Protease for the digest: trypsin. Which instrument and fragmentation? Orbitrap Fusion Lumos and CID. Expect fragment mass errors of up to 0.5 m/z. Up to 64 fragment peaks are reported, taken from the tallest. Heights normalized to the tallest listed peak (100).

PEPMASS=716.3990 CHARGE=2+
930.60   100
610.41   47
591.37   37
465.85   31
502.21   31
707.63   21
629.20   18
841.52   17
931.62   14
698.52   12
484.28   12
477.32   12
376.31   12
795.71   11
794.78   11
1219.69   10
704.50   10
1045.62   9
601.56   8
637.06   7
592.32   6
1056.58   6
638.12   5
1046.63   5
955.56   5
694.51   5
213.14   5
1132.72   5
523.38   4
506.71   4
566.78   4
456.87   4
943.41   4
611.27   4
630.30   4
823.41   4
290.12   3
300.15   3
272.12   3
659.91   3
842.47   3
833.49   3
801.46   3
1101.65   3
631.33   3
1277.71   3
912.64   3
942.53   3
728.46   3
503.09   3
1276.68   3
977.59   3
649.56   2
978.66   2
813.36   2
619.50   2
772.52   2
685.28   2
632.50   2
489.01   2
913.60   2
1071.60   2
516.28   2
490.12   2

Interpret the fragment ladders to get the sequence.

Precursor m/z 716.3990 at 2+ works out to 1430.783 Da neutral mass.

y ladder, read from the C-terminal end, beginning with water plus a proton (19.018):
y1 376.31: +357.29 = K(+229.16)
y2 477.32: +101.01 = T
y3 591.37: +114.05 = N
y4 704.50: +113.13 = L/I
y5 833.49: +128.99 = E
y6 930.60: +97.11 = P
y7 1045.62: +115.02 = D
y8 1132.72: +87.10 = S
y9 1219.69: +86.97 = S
Interval from the last y ion to the full peptide (MH+): 212.10 = possibly D + P, or L/I + V (order not shown)

From the N-terminus, the b series, with one proton (1.007) as its origin:
b2 213.14: +212.13 = possibly D + P, or L/I + V (order not shown)
b3 300.15: +87.01 = S
b5 502.21: +202.06 = possibly A + M, or D + S, or T + T (order not shown)
b7 728.46: +226.25 = possibly E + P, or L/I + L/I (order not shown)
b8 841.52: +113.06 = L/I
b9 955.56: +114.04 = N
b10 1056.58: +101.02 = T
Gap from the last b ion to MH+ - H2O: 357.20 = K(+229.16)

Combined: [212.13 Da]SSDPELNTK[TMT6plex]. These steps give only the mass of each gap. L stands for leucine or isoleucine, which have the same mass.

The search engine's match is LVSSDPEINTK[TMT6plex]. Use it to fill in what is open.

LV weighs 212.152, for the gap of 212.13.
Peptide mass: 1430.782 Da (calculated).

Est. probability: 99%
Fragment assignments:
  213.14 b2
  300.15 b3
  376.31 y1
  465.85 y6^2+
  477.32 y2
  484.28 b5-H2O
  502.21 b5
  503.09 b5 13C
  523.38 y7^2+
  591.37 y3
  592.32 y3 13C
  601.56 y9-H2O^2+
  610.41 y9^2+
  659.91 y10^2+
  704.50 y4
  707.63 precursor-H2O^2+
  728.46 b7
  823.41 b8-H2O
  833.49 y5
  841.52 b8
  842.47 b8 13C
  912.64 y6-H2O
  930.60 y6
  931.62 y6 13C
  955.56 b9
  1045.62 y7
  1046.63 y7 13C
  1056.58 b10
  1132.72 y8
  1219.69 y9